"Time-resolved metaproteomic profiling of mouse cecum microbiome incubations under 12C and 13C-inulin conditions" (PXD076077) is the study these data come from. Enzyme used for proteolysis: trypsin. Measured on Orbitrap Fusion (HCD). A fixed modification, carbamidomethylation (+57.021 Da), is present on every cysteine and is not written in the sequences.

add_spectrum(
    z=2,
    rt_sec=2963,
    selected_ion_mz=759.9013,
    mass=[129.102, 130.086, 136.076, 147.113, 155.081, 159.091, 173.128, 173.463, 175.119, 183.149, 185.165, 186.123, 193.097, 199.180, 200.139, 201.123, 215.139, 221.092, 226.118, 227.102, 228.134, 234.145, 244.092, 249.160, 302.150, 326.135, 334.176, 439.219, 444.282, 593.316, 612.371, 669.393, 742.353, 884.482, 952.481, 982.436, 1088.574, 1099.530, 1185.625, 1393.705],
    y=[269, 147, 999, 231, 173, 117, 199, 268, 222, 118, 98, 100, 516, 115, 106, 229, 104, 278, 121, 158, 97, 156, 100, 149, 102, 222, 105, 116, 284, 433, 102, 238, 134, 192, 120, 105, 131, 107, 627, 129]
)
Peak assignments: 129.102 -> y1-H2O, 130.086 -> y1-NH3, 136.076 -> imm. Y, 147.113 -> y1, 155.081 -> internal PG, 173.128 -> internal LS-CO, 193.097 -> a2, 201.123 -> internal LS, 221.092 -> b2, 226.118 -> internal GPA, 234.145 -> y2, 302.150 -> internal PGF, 334.176 -> b3, 444.282 -> y4, 593.316 -> y12²⁺, 612.371 -> y6, 669.393 -> y7, 884.482 -> y9, 1088.574 -> y11, 1185.625 -> y12
Best match: GYIPGFSQGPAPLSK
Match confidence: confident, 99%
Other candidates: -
Modified residues: none | Monoisotopic mass: 1517.7878 Da | Cleavages seen: 9 of 14 | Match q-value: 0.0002 | Neutral mass: 1517.788 Da